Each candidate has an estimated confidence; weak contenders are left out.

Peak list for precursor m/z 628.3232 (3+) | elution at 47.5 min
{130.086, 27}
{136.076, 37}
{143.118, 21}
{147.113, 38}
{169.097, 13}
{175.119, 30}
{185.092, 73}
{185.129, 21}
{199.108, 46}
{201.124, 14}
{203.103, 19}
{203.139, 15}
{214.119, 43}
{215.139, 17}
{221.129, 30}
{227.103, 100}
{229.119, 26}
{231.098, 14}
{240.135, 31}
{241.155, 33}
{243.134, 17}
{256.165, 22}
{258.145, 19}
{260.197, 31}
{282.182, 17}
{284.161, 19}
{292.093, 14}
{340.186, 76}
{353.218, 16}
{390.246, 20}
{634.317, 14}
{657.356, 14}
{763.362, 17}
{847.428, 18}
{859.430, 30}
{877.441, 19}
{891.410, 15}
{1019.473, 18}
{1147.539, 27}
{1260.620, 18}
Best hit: (ac)-AAVPELLQQQEEDRSK
Certainty: 99%
Modifications: acetylation on the N-terminus | Formula: C79H131N23O30 | Theoretical neutral mass: 1881.9432 Da | Matched intensity: 35% | Cleavages seen: 10 of 15 | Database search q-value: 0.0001 | Observed mass: 1881.948 Da
Peak identities:
* 130.086 = y1-NH3
* 147.113 = y1
* 185.092 = b2
* 256.165 = a3
* 284.161 = b3
* 340.186 = PEL internal
* 390.246 = y3
* 634.317 = y5
* 763.362 = y6
* 891.410 = y7
* 1019.473 = y8
* 1147.539 = y9
* 1260.620 = y10

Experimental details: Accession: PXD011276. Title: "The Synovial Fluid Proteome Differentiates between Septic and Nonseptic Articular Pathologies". In terms of species, the sample is from Equus caballus. The study profiles the equine synovial fluid proteome to find protein markers that separate septic from non-septic joint disease, and osteoarthritis from osteochondrosis. Synovial fluid from clinically diagnosed horses and from healthy abattoir joints was compared by label-free quantitative proteomics. The runs here cover the healthy, osteoarthritis and osteochondrosis groups. Sample details: material: synovial fluid; health: healthy; collection: post mortem, abattoir; extract: ProteoMiner low-abundance protein enrichment, on-bead tryptic digest. Enzyme: trypsin. Instrument used: Q Exactive.